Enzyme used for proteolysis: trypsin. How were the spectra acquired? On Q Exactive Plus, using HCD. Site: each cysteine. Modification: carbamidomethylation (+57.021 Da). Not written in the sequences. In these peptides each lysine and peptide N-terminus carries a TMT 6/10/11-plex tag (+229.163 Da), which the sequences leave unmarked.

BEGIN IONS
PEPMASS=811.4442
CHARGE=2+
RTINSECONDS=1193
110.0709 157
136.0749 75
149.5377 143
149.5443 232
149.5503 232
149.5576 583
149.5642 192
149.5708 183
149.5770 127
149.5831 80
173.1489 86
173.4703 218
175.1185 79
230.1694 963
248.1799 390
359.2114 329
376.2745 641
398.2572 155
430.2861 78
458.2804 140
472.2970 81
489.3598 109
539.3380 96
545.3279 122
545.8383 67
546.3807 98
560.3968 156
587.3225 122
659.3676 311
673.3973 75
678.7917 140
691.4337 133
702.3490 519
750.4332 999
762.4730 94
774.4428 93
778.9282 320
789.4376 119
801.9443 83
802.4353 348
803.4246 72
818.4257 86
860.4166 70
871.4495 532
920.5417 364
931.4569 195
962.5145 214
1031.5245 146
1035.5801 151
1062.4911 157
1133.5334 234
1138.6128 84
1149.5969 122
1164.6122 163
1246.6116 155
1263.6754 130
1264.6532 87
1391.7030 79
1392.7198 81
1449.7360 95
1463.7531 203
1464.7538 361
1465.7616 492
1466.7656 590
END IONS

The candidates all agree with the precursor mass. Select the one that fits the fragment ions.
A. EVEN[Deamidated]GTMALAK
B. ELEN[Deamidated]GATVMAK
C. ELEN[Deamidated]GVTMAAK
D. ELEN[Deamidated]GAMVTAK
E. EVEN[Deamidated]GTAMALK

Select E (EVEN[Deamidated]GTAMALK).

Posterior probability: 0.99
Peak labels:
mz,ion
230.17,cleaved tag
359.21,b1
376.27,y1
430.29,a2
458.28,b2
489.36,y2
560.40,y3
587.32,b3
691.43,y4
702.35,b4
762.47,y5
802.44,prec-H2O++
860.42,b6
920.54,y7
931.46,b7
1035.58,y8
1062.49,b8
1133.53,b9
1164.61,y9
1246.61,b10
1263.68,y10